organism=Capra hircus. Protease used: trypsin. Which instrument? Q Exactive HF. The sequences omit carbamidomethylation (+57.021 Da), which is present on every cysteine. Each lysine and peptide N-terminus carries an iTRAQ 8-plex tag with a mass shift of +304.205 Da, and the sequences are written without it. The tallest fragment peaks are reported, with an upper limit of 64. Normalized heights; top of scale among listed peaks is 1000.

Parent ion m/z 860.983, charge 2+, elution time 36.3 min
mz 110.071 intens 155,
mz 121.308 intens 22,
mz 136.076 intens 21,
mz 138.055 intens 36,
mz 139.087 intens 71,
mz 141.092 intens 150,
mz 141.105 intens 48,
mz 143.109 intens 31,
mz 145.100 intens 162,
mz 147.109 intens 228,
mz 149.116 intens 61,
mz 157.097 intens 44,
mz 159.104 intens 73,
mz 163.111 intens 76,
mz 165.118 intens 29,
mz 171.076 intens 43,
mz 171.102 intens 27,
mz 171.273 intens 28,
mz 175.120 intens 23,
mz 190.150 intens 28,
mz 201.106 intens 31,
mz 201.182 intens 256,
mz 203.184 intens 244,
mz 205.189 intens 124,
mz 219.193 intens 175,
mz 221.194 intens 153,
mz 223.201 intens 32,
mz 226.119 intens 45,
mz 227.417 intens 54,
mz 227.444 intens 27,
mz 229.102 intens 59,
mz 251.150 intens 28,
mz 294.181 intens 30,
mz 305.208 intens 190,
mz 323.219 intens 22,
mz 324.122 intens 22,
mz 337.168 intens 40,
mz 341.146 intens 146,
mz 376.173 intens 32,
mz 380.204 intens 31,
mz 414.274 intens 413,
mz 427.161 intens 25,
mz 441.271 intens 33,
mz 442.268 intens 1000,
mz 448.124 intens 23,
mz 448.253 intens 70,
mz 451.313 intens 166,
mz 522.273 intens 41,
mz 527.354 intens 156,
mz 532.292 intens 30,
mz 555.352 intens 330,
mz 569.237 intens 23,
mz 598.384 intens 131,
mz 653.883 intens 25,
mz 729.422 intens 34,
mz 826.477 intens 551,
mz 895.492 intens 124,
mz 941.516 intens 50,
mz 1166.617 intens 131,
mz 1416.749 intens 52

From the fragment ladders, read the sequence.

The precursor has m/z 860.983 and charge 2+, which gives a neutral mass of 1719.951 Da.

y ions, from the C-terminus, starting at water plus a proton (19.018):
y1 451.313: +432.295 = K(+304.21)
y2 598.384: +147.071 = F
y3 729.422: +131.038 = M
y4 826.477: +97.055 = P
y5 941.516: +115.039 = D
y7 1166.617: +225.101 = maybe P + Q; order not shown
MH+ exceeds the last y ion by 554.34, corresponding to maybe H + L/I, after taking off the terminal +304.21; order not shown

Series: b; read from: N-terminus; start: a proton (1.007):
b1 442.268: +441.261 = H with the terminal +304.21
b2 555.352: +113.084 = L/I
b? 895.492: +340.140 = unidentified residues

Reading, N- to C-terminus: HL{225.101}DPMFK (unresolved stretches are given as masses). I and L are not distinguished.

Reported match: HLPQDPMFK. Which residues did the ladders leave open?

PQ weighs 225.111, for the gap of 225.101.
Total: 1719.959 Da calculated, 1719.951 Da from the precursor.

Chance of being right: 0.99
Peak annotations: 110.071 [imm H]; 201.106 [internal PM-CO]; 226.119 [internal PQ]; 229.102 [internal PM]; 341.146 [internal PQD]; 414.274 [a1]; 442.268 [b1]; 448.253 [b5++]; 451.313 [y1]; 527.354 [a2]; 555.352 [b2]; 569.237 [internal PQDPM]; 598.384 [y2]; 729.422 [y3]; 826.477 [y4]; 895.492 [b5]; 941.516 [y5]; 1166.617 [y7]